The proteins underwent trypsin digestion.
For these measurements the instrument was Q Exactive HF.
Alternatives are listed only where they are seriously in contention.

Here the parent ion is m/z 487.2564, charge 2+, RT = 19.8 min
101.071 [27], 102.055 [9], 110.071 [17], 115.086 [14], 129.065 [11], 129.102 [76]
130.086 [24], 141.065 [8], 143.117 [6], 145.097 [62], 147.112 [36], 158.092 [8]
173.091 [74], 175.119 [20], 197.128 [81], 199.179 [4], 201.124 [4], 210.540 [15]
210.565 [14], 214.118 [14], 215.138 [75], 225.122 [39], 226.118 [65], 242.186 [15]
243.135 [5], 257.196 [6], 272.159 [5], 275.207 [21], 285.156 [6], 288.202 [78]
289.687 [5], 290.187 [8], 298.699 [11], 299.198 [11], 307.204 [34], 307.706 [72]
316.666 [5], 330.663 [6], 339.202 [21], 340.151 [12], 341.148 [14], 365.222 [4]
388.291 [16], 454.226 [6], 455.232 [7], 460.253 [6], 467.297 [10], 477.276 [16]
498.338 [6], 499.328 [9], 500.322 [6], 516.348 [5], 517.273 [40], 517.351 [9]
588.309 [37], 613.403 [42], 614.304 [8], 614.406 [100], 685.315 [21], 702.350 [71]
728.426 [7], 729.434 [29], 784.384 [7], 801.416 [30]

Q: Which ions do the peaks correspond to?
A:
y1 +R: 175.119
y2 +I: 288.202
y4 +GD: 460.253
y5 +G: 517.273
y6 +A: 588.309
y7 +N: 702.350
y8 +V: 801.416
b2 +TA: 173.091
b3 +V: 272.159
y1-NH3: 158.092
y7-NH3: 685.315
y8-NH3: 784.384
a2: 145.097
internal-AVN: 285.156

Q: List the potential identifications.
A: TAVNAGGDIR (99%)

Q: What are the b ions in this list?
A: b2 and b3.

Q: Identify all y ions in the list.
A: y1, y2, y4, y5, y6, y7 and y8.

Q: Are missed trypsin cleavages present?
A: No.